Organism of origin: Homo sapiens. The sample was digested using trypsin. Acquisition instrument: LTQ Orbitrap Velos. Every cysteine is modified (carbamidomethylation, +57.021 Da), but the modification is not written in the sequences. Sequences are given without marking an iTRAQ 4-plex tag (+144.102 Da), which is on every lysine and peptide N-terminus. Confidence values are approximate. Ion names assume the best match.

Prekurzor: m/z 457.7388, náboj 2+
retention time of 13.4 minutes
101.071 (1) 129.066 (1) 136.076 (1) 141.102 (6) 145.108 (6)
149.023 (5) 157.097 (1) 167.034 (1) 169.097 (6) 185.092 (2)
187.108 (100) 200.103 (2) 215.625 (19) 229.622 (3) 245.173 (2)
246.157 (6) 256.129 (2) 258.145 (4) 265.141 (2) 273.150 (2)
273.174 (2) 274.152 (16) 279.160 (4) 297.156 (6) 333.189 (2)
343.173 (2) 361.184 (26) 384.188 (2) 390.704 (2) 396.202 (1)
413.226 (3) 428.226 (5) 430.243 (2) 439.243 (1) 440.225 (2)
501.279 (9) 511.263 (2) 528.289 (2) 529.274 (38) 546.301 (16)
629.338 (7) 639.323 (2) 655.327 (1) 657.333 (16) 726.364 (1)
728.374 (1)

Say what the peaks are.
187.11 (y2) | 258.15 (y3) | 274.15 (b1) | 361.18 (b2) | 529.27 (b4) | 657.33 (b5) | 728.37 (b6) | 169.10 (y2-H2O) | 343.17 (b2-H2O) | 440.23 (b3-H2O) | 511.26 (b4-H2O) | 639.32 (b5-H2O) | 246.16 (a1) | 333.19 (a2) | 430.24 (a3) | 501.28 (a4) | 629.34 (a5) | 157.10 (internal SP-CO) | 185.09 (internal SP) | 200.10 (internal AQ) | 256.13 (internal SPA) | 297.16 (internal PAQ) | 384.19 (internal SPAQ) | 101.07 (immonium Q) | 145.11 (whole tag)

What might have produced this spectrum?
ESPAQAPA [0.99]

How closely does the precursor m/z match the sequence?
Error in ppm: +0.4 (calculated m/z 457.7386).